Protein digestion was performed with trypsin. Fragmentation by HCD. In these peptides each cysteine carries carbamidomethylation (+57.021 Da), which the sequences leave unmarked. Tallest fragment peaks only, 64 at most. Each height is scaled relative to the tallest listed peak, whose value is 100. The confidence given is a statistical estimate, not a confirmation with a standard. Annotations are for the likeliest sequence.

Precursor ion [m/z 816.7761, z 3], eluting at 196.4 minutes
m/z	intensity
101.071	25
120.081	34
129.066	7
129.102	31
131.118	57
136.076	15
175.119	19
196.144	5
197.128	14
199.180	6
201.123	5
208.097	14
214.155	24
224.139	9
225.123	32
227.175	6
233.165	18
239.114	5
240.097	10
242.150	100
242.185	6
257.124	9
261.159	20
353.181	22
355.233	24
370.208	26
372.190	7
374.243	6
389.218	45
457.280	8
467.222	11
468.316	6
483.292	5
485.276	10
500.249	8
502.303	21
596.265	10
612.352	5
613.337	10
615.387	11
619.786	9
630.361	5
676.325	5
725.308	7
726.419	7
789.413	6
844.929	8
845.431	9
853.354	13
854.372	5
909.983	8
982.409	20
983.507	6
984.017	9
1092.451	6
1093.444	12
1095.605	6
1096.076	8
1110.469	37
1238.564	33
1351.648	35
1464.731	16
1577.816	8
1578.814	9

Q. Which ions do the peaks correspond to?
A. 101.071 is Imm-Q | 120.081 is Imm-F | 136.076 is Imm-Y | 175.119 is y1 | 199.180 is int LI-CO | 214.155 is a2 | 224.139 is b2-H2O | 225.123 is b2-NH3 | 227.175 is int LI | 233.165 is int LF-CO | 242.150 is b2 | 242.185 is int LK | 257.124 is int QQ | 261.159 is int LF | 353.181 is b3-NH3 | 355.233 is int IQL | 370.208 is b3 | 374.243 is int LFI | 389.218 is int QLF | 467.222 is y3 | 468.316 is int IQLI | 483.292 is b4 | 502.303 is int QLFI | 596.265 is y4 | 612.352 is b5-H2O | 613.337 is b5-NH3 | 619.786 is y9++ | 630.361 is b5 | 676.325 is y10++ | 725.308 is y5 | 726.419 is b6-NH3 | 789.413 is y12++ | 844.929 is y13-NH3++ | 845.431 is y13-NH3++ isotope | 909.983 is y14++ | 982.409 is y7 | 983.507 is y15++ | 984.017 is y15++ isotope | 1092.451 is y8-H2O | 1093.444 is y8-NH3 | 1110.469 is y8 | 1238.564 is y9 | 1351.648 is y10 | 1464.731 is y11 | 1577.816 is y12 | 1578.814 is y12 isotope

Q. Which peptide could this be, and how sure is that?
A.
- LQQLFIQLILKQEQEEYER: 99%

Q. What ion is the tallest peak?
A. The ion at m/z 242.150 is b2, corresponding to the first 2 residues (LQ), charge 1+.

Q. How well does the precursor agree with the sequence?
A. The m/z should be 816.7760 in theory, so the error is +0.2 ppm.

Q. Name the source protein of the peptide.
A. Unconventional myosin-Ig (MYO1G, B0I1T2), residues 419 to 437.

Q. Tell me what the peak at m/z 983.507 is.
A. It is y15++ at m/z 983.507: the last 15 residues (FIQLILKQEQEEYER), charge 2+.